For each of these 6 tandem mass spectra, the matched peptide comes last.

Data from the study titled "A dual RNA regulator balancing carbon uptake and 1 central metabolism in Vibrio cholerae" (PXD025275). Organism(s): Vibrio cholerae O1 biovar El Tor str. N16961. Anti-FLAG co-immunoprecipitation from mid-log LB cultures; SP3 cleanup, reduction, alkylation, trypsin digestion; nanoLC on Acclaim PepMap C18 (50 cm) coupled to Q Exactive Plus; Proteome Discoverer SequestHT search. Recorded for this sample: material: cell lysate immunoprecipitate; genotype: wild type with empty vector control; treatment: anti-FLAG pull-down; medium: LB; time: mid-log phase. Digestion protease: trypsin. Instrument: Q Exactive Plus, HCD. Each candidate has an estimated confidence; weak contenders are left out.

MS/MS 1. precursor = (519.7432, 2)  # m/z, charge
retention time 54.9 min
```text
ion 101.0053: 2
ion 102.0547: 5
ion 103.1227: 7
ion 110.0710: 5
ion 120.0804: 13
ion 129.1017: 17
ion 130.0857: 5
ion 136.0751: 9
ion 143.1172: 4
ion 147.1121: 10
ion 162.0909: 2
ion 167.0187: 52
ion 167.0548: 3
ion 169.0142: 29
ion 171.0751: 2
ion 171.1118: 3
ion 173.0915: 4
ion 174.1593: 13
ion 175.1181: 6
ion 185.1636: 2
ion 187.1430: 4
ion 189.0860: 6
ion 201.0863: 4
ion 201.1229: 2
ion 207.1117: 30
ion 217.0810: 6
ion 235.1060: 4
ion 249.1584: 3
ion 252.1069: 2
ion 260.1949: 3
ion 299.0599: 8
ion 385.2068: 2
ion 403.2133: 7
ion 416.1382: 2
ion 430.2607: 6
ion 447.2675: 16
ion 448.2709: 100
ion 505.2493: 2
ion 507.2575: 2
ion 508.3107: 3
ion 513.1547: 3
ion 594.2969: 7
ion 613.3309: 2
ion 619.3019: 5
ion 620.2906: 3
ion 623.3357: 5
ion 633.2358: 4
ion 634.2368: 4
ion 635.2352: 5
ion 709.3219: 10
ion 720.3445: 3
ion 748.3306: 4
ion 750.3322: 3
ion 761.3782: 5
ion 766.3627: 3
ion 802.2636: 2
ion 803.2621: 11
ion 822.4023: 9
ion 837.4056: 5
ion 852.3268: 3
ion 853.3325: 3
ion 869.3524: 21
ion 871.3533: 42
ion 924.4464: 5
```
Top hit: SELDSAFNR (90%)
Observed mass: 1037.472 Da | Order not shown by the fragments: S1-E2, S5-F7
Interpreted peaks:
120.0804	F immonium
709.3219	y6
822.4023	y7
594.2969	y5
217.0810	b2
189.0860	a2
175.1181	y1
102.0547	E immonium
750.3322	b7

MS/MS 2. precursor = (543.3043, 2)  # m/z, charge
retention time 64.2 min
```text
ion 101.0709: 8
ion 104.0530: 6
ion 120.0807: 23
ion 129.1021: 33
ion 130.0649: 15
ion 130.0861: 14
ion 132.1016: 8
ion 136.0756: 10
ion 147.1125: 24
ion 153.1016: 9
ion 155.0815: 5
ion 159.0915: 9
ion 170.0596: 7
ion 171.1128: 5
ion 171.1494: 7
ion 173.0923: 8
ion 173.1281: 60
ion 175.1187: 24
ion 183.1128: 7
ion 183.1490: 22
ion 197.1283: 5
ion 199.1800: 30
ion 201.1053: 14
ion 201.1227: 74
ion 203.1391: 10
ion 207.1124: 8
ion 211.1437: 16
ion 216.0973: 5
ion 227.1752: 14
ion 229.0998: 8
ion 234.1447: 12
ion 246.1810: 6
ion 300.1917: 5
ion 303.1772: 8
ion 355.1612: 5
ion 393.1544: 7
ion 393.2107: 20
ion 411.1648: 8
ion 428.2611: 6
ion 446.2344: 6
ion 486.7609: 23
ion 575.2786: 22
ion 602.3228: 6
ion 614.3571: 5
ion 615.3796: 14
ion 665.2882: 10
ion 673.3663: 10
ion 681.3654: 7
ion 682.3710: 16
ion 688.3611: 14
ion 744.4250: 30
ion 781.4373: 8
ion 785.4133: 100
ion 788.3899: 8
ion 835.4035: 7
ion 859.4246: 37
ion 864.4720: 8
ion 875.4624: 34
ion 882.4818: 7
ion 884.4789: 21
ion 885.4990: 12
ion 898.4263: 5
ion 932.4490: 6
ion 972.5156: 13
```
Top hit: IIADAALDAGR (95%)
Observed mass: 1084.594 Da | Order not shown by the fragments: A6-D8, A9-G10
Interpreted peaks:
859.4246	y9
199.1800	a2
175.1187	y1
486.7609	y10^2
227.1752	b2
972.5156	y10
673.3663	y7
788.3899	y8
303.1772	y3
602.3228	y6

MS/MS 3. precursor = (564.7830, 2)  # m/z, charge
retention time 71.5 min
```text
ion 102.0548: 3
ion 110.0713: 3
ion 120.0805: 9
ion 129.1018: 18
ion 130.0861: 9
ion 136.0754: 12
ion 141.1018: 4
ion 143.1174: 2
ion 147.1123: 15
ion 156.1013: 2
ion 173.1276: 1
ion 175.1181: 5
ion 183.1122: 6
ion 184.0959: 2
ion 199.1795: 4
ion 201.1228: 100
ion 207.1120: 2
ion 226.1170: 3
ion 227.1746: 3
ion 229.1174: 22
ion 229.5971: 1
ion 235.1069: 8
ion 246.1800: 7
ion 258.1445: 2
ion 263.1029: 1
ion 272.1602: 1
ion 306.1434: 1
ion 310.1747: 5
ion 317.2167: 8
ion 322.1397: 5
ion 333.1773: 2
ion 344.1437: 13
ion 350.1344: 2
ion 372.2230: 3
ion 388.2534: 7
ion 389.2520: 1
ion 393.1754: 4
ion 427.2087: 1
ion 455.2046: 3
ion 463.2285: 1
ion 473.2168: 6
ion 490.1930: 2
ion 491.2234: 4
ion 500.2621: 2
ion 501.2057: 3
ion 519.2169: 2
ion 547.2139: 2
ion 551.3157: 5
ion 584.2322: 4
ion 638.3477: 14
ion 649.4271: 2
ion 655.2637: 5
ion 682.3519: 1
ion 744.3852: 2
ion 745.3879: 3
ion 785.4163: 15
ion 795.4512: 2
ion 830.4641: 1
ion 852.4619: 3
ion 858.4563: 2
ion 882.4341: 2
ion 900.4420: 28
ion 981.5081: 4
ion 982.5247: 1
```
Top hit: DLDFSYAAVK (99%)
Observed mass: 1127.551 Da | Order not shown by the fragments: D1-L2
Interpreted peaks:
201.1228	a2
900.4420	y8
229.1174	b2
129.1018	y1-H2O
147.1123	y1
785.4163	y7
638.3477	y6
344.1437	b3
136.0754	Y immonium
130.0861	y1-NH3
120.0805	F immonium
235.1069	FS internal
317.2167	y3
388.2534	y4
246.1800	y2
551.3157	y5
322.1397	SYA internal
393.1754	SYAA internal
350.1344	DFS internal
882.4341	y8-H2O
207.1120	FS-CO internal
306.1434	YAA internal
263.1029	DF internal

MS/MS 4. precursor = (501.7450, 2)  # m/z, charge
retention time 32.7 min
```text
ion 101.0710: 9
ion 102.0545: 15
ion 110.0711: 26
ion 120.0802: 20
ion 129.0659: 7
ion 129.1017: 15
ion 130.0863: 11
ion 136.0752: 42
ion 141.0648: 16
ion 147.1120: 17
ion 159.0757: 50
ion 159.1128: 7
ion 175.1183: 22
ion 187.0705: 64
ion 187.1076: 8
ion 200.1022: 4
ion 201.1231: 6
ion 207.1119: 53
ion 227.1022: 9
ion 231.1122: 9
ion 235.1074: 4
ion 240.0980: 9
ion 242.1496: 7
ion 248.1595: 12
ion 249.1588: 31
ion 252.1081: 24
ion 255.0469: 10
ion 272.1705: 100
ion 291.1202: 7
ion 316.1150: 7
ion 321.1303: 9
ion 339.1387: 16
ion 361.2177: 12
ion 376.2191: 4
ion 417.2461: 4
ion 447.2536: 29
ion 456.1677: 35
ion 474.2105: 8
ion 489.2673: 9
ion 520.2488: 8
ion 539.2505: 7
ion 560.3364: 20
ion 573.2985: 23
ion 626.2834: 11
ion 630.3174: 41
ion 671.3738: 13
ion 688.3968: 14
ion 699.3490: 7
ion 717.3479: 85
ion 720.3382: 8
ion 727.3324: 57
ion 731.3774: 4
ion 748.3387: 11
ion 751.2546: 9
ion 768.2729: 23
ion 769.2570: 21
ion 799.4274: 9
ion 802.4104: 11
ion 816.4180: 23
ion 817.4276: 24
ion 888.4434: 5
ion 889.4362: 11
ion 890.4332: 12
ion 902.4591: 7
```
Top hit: GEVSGPDVSR (99%)
Observed mass: 1001.475 Da | Order not shown by the fragments: G1-E2, P6-D7, V8-S9
Interpreted peaks:
717.3479	y7
187.0705	b2
159.0757	a2
630.3174	y6
817.4276	y8 isotope
816.4180	y8
573.2985	y5
175.1183	y1
102.0545	E immonium
361.2177	y3

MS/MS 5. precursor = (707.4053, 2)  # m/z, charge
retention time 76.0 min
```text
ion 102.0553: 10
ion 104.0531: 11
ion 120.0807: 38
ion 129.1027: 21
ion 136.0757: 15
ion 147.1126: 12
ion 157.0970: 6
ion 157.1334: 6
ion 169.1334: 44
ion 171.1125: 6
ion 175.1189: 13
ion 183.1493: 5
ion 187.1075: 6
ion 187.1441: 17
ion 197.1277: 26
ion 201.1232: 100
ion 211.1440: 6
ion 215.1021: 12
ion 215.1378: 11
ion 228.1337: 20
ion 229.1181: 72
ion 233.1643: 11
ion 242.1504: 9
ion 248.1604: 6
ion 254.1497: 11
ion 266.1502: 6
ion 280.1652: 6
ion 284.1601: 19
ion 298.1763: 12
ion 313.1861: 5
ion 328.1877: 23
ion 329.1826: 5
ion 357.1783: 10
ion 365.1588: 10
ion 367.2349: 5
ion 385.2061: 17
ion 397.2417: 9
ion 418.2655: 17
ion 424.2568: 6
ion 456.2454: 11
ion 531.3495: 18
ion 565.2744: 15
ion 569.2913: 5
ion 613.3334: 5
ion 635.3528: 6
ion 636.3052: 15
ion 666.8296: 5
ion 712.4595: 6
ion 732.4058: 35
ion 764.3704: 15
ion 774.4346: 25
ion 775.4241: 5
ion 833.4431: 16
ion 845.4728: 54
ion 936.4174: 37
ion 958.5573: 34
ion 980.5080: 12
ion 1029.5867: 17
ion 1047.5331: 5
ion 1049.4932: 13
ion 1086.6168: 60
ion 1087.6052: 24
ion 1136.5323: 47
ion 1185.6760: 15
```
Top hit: DIVGALANELGLTK (99%)
Observed mass: 1412.796 Da | Order not shown by the fragments: D1-I2, N8-E9, G11-L12
Interpreted peaks:
201.1232	a2
229.1181	b2
1086.6168	y11
845.4728	y8
958.5573	y9
197.1277	LT-H2O internal
774.4346	y7
328.1877	b3
129.1027	y1-H2O
228.1337	VGA internal
531.3495	y5
418.2655	y4
187.1441	LT-CO internal
385.2061	b4
1029.5867	y10
1185.6760	y12
147.1126	y1
456.2454	b5
215.1378	LT internal
357.1783	NEL internal
102.0553	E immonium
242.1504	GAL internal
248.1604	y2
171.1125	LG internal
157.0970	VG internal
313.1861	GALA internal

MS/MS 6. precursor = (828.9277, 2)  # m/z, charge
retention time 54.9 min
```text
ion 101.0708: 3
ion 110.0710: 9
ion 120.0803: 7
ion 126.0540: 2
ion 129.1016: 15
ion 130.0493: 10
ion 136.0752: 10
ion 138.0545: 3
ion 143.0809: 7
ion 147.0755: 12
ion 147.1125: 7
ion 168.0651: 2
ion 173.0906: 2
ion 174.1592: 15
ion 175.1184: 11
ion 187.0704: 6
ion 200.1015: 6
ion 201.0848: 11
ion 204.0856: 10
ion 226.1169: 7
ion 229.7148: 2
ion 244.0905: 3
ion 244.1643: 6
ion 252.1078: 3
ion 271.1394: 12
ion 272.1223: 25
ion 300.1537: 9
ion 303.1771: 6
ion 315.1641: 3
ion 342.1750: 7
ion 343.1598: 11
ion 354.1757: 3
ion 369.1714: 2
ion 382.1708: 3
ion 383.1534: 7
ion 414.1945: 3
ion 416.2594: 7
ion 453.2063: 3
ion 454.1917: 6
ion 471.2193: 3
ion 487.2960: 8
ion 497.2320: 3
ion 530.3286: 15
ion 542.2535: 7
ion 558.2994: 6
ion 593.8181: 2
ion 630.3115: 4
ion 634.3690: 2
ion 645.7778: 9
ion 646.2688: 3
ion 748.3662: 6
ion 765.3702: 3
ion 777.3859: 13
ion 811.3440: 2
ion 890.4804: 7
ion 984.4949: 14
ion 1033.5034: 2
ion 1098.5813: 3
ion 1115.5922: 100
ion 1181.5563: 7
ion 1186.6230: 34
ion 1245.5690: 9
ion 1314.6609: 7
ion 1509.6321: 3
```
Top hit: AEAAQAPQQQFAIQR (99%)
Observed mass: 1655.841 Da | Order not shown by the fragments: A1-E2, P7-Q8
Interpreted peaks:
1115.5922	y9
1186.6230	y10
272.1223	b3
271.1394	AAQ internal
175.1184	y1
343.1598	b4
201.0848	b2
487.2960	y4
890.4804	y7
143.0809	AA internal
542.2535	b6
120.0803	F immonium
342.1750	AAQA internal
226.1169	PQ internal
416.2594	y3
200.1015	AQ internal
558.2994	y9^2
303.1771	y2
454.1917	b5-NH3
101.0708	Q immonium
471.2193	b5
354.1757	PQQ internal
315.1641	a4
453.2063	b5-H2O
634.3690	y5
593.8181	y10^2
173.0906	a2